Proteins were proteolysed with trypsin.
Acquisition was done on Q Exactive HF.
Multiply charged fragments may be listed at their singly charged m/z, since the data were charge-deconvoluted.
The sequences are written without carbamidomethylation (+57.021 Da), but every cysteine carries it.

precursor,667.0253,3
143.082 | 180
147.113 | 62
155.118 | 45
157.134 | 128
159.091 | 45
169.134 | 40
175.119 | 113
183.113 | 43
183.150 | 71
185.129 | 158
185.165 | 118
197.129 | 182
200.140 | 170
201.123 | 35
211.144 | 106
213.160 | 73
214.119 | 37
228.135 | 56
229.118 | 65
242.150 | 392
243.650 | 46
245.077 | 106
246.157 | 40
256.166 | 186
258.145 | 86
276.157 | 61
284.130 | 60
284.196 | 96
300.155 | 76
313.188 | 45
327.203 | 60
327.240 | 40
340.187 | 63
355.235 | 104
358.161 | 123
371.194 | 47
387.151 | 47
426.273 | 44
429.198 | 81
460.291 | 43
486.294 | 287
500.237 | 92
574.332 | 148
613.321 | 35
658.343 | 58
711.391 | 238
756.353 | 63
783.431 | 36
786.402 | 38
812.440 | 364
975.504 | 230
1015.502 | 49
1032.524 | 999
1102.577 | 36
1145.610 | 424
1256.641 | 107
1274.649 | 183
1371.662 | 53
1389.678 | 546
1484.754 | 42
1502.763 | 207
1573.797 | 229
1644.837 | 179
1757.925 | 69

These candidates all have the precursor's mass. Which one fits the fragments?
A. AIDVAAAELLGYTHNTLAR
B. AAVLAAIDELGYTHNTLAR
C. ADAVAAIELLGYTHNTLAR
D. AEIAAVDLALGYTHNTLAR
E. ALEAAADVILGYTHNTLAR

The answer is B, AAVLAAIDELGYTHNTLAR. Matched ions (b and y): 11 for A, 19 for B, 9 for C, 10 for D and 10 for E.

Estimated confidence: 0.99
Interpreted peaks:
b2 143.082
internal-LA-CO 157.134
y1 175.119
internal-LA 185.129
internal-VL-CO 185.165
internal-ID-CO 201.123
internal-VL 213.160
internal-ID 229.118
b3 242.150
internal-DE 245.077
y2 246.157
internal-LAA 256.166
internal-AVL 284.196
internal-AID 300.155
a4 327.240
b4 355.235
internal-IDE 358.161
internal-AAID 371.194
b5 426.273
internal-AIDE 429.198
y4 460.291
y5 574.332
y6 711.391
y7 812.440
y8 975.504
y9-NH3 1015.502
y9 1032.524
y10 1145.610
y11-H2O 1256.641
y11 1274.649
y12-H2O 1371.662
y12 1389.678
y13-H2O 1484.754
y13 1502.763
y14 1573.797
y15 1644.837
y16 1757.925